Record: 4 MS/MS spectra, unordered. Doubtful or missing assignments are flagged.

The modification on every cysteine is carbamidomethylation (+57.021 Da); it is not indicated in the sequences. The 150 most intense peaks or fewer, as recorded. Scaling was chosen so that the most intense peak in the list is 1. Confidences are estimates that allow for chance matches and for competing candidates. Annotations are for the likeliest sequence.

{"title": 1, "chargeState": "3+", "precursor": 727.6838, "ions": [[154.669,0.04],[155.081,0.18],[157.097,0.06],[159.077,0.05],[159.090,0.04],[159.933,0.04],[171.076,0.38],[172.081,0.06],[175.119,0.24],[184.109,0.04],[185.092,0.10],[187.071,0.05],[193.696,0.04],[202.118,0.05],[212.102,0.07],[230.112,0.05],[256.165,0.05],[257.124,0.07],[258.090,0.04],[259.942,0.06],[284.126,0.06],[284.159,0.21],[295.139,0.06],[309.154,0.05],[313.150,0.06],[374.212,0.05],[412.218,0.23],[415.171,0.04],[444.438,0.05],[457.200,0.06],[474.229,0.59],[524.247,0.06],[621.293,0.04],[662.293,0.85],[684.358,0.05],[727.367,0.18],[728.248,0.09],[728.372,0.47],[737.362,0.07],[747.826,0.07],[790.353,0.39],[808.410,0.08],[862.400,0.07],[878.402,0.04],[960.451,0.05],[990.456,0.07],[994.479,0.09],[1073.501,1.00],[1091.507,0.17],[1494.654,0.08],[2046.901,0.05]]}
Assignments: nothing assigned
Peptide call: unidentified

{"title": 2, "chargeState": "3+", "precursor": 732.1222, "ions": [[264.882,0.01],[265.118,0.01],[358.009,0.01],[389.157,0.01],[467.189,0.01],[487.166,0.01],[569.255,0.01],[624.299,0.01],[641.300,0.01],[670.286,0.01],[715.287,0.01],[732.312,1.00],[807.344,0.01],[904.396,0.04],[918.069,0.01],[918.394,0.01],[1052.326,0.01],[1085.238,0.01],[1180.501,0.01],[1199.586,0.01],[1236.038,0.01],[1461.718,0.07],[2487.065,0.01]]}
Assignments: nothing assigned
Peptide call: unidentified

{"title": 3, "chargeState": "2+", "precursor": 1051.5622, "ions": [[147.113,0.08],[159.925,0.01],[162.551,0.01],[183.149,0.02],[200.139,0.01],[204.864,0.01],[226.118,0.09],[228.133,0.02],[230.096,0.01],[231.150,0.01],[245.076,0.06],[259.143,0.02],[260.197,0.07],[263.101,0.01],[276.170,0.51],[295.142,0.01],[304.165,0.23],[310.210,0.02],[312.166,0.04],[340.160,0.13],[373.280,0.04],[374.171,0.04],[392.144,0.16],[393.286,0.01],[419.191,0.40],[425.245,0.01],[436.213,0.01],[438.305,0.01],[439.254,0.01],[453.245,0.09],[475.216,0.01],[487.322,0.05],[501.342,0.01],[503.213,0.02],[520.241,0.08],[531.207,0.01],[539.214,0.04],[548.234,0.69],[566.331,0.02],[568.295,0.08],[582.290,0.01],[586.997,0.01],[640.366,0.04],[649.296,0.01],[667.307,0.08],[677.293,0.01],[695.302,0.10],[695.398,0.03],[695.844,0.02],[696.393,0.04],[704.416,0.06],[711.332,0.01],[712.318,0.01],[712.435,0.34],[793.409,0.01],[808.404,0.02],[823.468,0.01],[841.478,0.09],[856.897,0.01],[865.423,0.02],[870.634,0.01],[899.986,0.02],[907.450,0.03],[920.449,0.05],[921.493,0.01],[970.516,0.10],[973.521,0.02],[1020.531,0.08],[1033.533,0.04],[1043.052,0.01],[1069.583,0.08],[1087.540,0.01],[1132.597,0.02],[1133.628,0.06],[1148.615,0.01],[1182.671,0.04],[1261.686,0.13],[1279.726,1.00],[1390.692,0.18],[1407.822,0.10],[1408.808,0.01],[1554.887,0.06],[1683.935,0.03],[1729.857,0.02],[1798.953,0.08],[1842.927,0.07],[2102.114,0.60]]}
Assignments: nothing assigned
Peptide call: unassigned

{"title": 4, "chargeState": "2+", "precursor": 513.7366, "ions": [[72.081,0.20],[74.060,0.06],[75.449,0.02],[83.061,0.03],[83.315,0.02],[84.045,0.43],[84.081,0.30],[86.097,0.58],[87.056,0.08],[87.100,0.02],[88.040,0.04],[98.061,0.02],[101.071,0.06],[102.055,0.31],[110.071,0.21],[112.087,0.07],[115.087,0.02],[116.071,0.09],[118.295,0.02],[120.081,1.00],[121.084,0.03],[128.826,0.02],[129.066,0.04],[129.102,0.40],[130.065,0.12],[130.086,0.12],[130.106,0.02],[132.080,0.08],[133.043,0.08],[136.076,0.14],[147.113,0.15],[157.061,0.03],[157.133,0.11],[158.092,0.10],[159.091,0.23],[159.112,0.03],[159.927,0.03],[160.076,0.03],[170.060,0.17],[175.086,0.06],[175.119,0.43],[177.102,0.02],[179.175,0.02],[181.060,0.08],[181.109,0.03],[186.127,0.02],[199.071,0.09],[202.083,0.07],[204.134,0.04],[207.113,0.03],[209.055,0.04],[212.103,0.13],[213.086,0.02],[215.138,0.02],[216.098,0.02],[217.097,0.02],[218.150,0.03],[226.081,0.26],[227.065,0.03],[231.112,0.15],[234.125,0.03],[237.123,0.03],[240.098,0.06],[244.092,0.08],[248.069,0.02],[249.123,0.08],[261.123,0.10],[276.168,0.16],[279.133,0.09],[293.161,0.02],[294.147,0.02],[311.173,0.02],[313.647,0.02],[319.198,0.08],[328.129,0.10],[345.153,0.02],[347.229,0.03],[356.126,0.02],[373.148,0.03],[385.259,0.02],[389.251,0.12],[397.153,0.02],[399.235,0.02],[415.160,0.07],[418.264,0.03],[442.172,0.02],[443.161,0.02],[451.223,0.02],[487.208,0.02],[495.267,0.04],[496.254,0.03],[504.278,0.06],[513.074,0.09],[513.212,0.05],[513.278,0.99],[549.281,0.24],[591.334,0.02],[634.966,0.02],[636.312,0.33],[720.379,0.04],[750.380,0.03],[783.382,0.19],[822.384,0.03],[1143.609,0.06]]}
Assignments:
74.06	T immonium
84.05	E-H2O immonium
86.10	L/I immonium
87.06	N immonium
87.10	L/I immonium 13C
102.06	a1
112.09	R-NH3 immonium
120.08	F immonium
121.08	F immonium 13C
133.04	C(cam) immonium
158.09	y1-NH3
175.12	y1
215.14	internal LT
216.10	a2
226.08	b2-H2O
227.07	b2-NH3
244.09	b2
248.07	internal SC
276.17	y2
373.15	b3-H2O
389.25	y3
549.28	y4
636.31	y5
783.38	y6
Peptide call: ENFSCLTR
Reliability: fairly confident, 95%

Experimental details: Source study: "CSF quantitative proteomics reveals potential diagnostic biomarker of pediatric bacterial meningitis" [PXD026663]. Species: Homo sapiens. The enzyme used for digestion was trypsin. The peptides were measured on Q Exactive. Multiply charged fragments may be listed at their singly charged m/z, since the data were charge-deconvoluted.